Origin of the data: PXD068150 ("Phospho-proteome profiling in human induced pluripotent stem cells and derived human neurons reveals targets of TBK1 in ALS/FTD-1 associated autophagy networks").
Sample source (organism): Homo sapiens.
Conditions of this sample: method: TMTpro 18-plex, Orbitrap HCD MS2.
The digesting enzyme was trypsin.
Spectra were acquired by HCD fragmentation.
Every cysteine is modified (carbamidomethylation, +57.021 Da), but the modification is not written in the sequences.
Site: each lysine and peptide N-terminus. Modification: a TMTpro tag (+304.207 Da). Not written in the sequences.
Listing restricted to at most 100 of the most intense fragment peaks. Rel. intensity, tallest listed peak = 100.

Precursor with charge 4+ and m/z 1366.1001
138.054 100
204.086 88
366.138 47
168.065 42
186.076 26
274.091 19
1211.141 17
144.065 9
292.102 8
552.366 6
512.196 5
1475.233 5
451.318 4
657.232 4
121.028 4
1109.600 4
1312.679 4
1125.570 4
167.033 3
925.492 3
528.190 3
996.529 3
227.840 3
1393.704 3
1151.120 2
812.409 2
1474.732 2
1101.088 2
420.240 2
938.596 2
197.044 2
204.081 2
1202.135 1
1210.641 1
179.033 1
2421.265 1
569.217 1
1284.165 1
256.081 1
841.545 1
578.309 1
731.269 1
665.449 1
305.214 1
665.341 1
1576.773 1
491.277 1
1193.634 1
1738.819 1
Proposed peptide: DASSFLAEWQN(HexNAc6Hex8Fuc1NeuAc2)ITK - probable, 90%
PTMs: an N-glycan of composition HexNAc6Hex8Fuc1NeuAc2 on N11; Calculated mass: 5460.3403 Da; Explained intensity: 93%; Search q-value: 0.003; Species: Homo sapiens; Observed mass: 5460.371 Da; Order not fixed by the main ion series: W9-N11
Peak labels:
- 138.05: HexNAc fragment oxonium
- 144.07: HexNAc fragment oxonium
- 168.07: HexNAc-2H2O oxonium
- 186.08: HexNAc-H2O oxonium
- 204.09: HexNAc oxonium
- 274.09: NeuAc-H2O oxonium
- 292.10: NeuAc oxonium
- 305.21: whole tag
- 366.14: HexHexNAc oxonium
- 420.24: b1
- 451.32: y1
- 491.28: b2
- 512.20: HexHexNAcFuc oxonium
- 528.19: Hex2HexNAc oxonium
- 552.37: y2
- 578.31: b3
- 657.23: HexHexNAcNeuAc oxonium
- 665.34: b4
- 665.45: y3
- 812.41: b5
- 925.49: b6
- 996.53: b7
- 1109.60: Y0++
- 1125.57: b8
- 1211.14: Y1++
- 1284.17: Y1+Fuc++
- 1312.68: Y2++
- 1393.70: Y3++
- 1474.73: Y4++
- 1475.23: Y4++ isotope
- 2421.27: Y1